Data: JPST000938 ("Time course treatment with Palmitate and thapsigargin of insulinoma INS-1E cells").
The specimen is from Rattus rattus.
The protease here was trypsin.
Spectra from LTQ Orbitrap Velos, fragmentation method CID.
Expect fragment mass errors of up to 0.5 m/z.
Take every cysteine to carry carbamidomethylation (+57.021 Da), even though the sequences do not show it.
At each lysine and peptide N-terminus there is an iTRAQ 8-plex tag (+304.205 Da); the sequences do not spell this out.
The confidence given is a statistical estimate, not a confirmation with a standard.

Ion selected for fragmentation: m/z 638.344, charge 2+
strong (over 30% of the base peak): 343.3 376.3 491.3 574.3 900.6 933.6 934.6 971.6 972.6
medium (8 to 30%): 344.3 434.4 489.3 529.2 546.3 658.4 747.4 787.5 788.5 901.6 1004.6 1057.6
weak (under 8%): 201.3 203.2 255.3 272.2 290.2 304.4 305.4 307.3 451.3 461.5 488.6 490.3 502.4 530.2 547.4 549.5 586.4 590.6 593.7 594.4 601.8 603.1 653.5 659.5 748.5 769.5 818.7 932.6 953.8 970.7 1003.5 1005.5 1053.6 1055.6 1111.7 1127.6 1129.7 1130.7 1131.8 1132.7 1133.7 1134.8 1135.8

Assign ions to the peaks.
{"272.2": "y2 +PR", "343.3": "y3 +A", "529.2": "y5 +AD", "658.4": "y6 +E", "787.5": "y7 +E", "900.6": "y8 +L", "376.3": "b1 +A", "489.3": "b2 +L", "747.4": "b4 +EE", "933.6": "b6 +AD", "1004.6": "b7 +A", "255.3": "y2-NH3", "769.5": "y7-H2O", "461.5": "a2", "490.3": "b2 13C", "530.2": "y5 13C", "659.5": "y6 13C", "748.5": "b4 13C", "788.5": "y7 13C", "901.6": "y8 13C", "934.6": "b6 13C", "1005.5": "b7 13C"}

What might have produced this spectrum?
ALEEADAPR (prob. 0.99)

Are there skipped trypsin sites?
None present.

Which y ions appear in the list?
y2, y3, y5, y6, y7 and y8.

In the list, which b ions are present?
b1, b2, b4, b6 and b7.

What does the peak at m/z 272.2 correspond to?
m/z 272.2, ion y2, the last 2 residues (PR), charge 1+.